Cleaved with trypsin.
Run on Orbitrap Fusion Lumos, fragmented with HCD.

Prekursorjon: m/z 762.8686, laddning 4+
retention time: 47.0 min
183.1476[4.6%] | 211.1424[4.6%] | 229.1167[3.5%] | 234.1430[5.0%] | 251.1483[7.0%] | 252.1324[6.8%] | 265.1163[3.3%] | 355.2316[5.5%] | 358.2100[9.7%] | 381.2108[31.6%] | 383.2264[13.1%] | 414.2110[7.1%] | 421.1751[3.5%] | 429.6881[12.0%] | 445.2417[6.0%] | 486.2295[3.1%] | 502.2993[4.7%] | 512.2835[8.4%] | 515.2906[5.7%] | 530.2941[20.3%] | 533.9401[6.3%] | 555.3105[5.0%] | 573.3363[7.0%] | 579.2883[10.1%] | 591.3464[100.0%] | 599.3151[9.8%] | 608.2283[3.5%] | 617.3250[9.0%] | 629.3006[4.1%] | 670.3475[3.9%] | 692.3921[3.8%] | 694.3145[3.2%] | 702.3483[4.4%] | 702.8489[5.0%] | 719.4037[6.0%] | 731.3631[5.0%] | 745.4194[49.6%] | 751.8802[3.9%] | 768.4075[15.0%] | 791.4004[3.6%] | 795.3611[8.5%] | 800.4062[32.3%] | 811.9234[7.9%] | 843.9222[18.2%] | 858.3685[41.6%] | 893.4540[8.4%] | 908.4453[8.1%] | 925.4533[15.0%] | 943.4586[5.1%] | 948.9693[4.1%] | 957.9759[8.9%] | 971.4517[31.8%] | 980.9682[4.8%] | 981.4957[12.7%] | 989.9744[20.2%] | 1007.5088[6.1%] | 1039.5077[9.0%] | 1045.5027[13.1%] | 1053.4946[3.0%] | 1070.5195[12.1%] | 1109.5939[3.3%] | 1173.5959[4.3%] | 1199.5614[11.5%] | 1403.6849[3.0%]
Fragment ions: 858.37 [b_7+]; 800.41 [y_14++]; 971.45 [b_8+]; 989.97 [y_17++]; 843.92 [y_15++]; 925.45 [y_16++]; 768.41 [y_14-CH4SO++]; 1045.50 [y_9+]; 1070.52 [b_9+]; 429.69 [b_7++]; 1199.56 [b_10+]; 579.29 [y_5+]; 358.21 [y_3-NH3+]; 1039.51 [y_18++]; 957.98 [y_17-CH4SO++]; 795.36 [y_7+]; 893.45 [y_16-CH4SO++]; 908.45 [y_8+]; 811.92 [y_15-CH4SO++]; 414.21 [b_3+]; 251.15 [b_2+]; 533.94 [y_14+++]; 1007.51 [y_18-CH4SO++]; 515.29 [y_5-CH4SO+]; 943.46 [a_8+]; 702.85 [y_12++ M+1]; 731.36 [y_7-CH4SO+]; 555.31 [PVTEK internal]; 980.97 [y_17-H2O++]; 702.35 [y_12++]; 1173.60 [y_10+]; 629.30 [b_5+]; 751.88 [y_13++]; 670.35 [y_12-CH4SO++]; 791.40 [y_14-H2O++]; 421.18 [b_7-NH3++]; 229.12 [DL internal]; 1109.59 [y_10-CH4SO+]; 694.31 [y_6+]; 486.23 [b_8++]; 1053.49 [b_9-NH3+]; 1403.68 [y_12+]
Peptide candidates:
1) IHYSQNDLVEYSPVTEKHLTDGM[+15.9949]TVR (99%)
Modifications: oxidation on M23; Elemental formula: C132H206N36O45S; Precursor error: -6.7 ppm; Cleavages seen: 17 of 25; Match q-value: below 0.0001; Stretches of unproven order: I1-H2, S4-Q5, N6-D7, T15-E16, G22-R26